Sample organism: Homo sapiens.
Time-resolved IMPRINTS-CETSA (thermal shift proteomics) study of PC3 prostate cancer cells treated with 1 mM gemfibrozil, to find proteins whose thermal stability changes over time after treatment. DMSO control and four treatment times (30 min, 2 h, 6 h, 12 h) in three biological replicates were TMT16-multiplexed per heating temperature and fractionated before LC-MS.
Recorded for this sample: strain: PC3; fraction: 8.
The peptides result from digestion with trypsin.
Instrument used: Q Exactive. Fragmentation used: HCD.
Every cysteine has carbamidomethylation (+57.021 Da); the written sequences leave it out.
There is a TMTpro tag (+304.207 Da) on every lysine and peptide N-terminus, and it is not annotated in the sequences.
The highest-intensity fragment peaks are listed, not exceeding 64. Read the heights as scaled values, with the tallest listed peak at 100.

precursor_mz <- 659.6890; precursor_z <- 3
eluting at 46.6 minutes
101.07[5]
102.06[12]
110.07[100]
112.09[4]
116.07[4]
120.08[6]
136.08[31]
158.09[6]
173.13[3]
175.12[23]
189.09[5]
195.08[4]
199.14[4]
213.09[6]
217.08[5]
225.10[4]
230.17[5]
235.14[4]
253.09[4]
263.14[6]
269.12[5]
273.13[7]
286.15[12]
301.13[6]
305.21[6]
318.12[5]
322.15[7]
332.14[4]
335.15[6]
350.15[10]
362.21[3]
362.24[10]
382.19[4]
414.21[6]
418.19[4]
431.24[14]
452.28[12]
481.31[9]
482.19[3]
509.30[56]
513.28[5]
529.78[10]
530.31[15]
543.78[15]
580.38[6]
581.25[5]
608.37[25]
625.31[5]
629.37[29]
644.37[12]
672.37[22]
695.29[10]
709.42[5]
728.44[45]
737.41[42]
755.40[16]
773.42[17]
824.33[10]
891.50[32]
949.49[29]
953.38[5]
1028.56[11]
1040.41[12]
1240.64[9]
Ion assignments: [(175.12, "y1"), (431.24, "y4"), (530.31, "y5"), (629.37, "y6"), (728.44, "y7"), (891.50, "y8"), (1028.56, "y9"), (1240.64, "y11"), (362.24, "b1"), (509.30, "b2"), (608.37, "b3"), (737.41, "b4"), (949.49, "b6"), (543.78, "b7 2+"), (625.31, "b8 2+"), (158.09, "y1-NH3"), (286.15, "y2-NH3"), (414.21, "y4-NH3"), (513.28, "y5-NH3"), (481.31, "a2"), (580.38, "a3"), (709.42, "a4"), (199.14, "internal VV"), (213.09, "internal PD"), (225.10, "internal DH-CO"), (235.14, "internal YV-CO"), (253.09, "internal DH"), (263.14, "internal YV"), (273.13, "internal HY-CO"), (301.13, "internal HY"), (350.15, "internal PDH"), (362.21, "internal YVV"), (101.07, "imm(Q)"), (102.06, "imm(E)"), (110.07, "imm(H)"), (112.09, "imm(R-NH3)"), (120.08, "imm(F)"), (136.08, "imm(Y)"), (305.21, "intact tag")]
First choice: GFVEPDHYVVVGAQR (0.99)
Mods: only the fixed ones | Formula: C84[13C]7H138N22[15N]2O25 | Monoisotopic mass: 1976.0441 Da | Error: +0.6 ppm | Cleavages seen: 11 of 14 | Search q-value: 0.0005 | Protein match: Transferrin receptor protein 1 (TFRC, P02786) | Protein's organism: Homo sapiens | Precursor neutral mass: 1976.045 Da | Residues whose order the peaks leave open: P5-D6, G12-Q14